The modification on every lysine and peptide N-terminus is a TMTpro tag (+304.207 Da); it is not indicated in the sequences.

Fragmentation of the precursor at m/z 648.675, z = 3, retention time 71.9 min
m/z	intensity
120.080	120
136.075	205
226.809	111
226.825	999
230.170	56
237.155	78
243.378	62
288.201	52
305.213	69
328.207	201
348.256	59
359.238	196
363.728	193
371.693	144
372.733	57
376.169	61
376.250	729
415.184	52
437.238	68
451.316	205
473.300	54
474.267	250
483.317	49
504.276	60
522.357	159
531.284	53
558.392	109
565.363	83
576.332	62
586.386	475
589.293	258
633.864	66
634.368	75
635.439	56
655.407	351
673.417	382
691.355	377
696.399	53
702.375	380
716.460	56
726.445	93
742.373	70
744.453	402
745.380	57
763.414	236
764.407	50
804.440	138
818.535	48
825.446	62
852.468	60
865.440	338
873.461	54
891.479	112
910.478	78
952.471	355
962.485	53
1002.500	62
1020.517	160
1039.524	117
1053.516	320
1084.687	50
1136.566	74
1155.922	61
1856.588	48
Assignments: 288.201 = y2 +LR, 359.238 = y3 +A, 474.267 = y4 +D, 589.293 = y5 +D, 702.375 = y6 +I, 865.440 = y7 +Y, 952.471 = y8 +S, 1053.516 = y9 +T, 376.250 = b1 +A, 473.300 = b2 +P, 586.386 = b3 +I, 673.417 = b4 +S, 744.453 = b5 +A, 891.479 = b6 +M[Oxidation], 655.407 = b4-H2O, 726.445 = b5-H2O, 348.256 = a1, 558.392 = a3, 716.460 = a5, 136.075 = imm. Y, 305.213 = intact tag
Top hit: APISAM[Oxidation]TSYIDDALR (confident, 99%)
Modifications: oxidation on M6; Monoisotopic mass: 1942.9995 Da; Intensity explained: 51%; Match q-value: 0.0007; Protein match: fructose-bisphosphate aldolase (fba, Q6MKP8); Organism: Bdellovibrio bacteriovorus; Residues the ladder does not order: L14-R15
Probable second peptide in the scan: ESLEFEQAALAK (3+, m/z 648.70): 451.316 = y1, 522.357 = y2, 634.368 = b3, 635.439 = y3, 763.414 = b4, 910.478 = b5, 1039.524 = b6

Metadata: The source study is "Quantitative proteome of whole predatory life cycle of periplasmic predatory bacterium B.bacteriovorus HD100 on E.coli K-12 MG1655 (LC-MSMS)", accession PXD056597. The material is from Bdellovibrio bacteriovorus HD100. Recorded for this sample: strain: HD100 and K-12 MG1655; material: cell pellet; genotype: wild type; medium: Ca/HEPES buffer. Proteolysis: trypsin. Instrument for these spectra: Orbitrap Fusion Lumos.